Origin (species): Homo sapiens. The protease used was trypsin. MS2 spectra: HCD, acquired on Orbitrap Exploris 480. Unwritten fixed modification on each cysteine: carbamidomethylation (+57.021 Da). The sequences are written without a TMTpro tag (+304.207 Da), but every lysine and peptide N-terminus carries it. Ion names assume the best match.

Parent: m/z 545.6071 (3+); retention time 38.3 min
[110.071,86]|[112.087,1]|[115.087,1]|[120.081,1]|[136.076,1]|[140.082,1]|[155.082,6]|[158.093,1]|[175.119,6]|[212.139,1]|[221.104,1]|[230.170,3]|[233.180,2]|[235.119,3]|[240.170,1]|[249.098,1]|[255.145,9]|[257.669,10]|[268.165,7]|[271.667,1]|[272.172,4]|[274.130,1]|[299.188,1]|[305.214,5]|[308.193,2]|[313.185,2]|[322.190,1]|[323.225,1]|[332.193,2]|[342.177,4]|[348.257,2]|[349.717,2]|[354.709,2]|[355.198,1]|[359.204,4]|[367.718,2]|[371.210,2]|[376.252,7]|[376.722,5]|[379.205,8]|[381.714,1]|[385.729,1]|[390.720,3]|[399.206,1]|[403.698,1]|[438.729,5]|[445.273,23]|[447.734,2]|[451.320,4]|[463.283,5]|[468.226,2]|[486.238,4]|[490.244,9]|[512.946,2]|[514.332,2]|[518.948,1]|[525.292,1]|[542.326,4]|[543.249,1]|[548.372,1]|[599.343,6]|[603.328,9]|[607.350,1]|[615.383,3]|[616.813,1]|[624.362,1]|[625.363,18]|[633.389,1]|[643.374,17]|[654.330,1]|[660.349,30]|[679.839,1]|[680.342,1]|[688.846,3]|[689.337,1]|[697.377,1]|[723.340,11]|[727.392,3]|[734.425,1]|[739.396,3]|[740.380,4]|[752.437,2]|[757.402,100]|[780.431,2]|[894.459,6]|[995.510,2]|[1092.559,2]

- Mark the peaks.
  y1 +R (175.119); y2 +P (272.172); y3 +S (359.204); y4 +M (490.244); y5 +L (603.328); y6 +G (660.349); y7 +P (757.402); y7(2+) (379.205); y8 +H (894.459); y8(2+) (447.734); y9 +T (995.510); y10 +P (1092.559); b1 +A (376.252); b2 +S(+79.97) (543.249); y1-NH3 (158.093); y2-NH3 (255.145); y3-NH3 (342.177); y7-H2O (739.396); y7-NH3 (740.380); y8-H2O(2+) (438.729); b2-H3PO4 (445.273); b3-H3PO4 (542.326); b4-H3PO4 (643.374); b4-H2O (723.340); b5-H3PO4 (780.431); b5-H3PO4(2+) (390.720); a1 (348.257); parent-H3PO4(3+) (512.946); int PG (155.082); int HP (235.119); int PGL (268.165); int PGLM (399.206); int PGLMS (486.238); immonium H (110.071); immonium R-NH3 (112.087); cleaved tag (305.214)

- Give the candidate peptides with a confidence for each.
  AS(+79.97)PTHPGLMSPR
Estimated confidence: 99%
Runners-up: -

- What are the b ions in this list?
  b1 and b2.

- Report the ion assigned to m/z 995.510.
  m/z 995.510, ion y9, the last 9 residues (THPGLMSPR), charge 1+.

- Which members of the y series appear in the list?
  y1, y2, y3, y4, y5, y6, y7, y8, y9 and y10.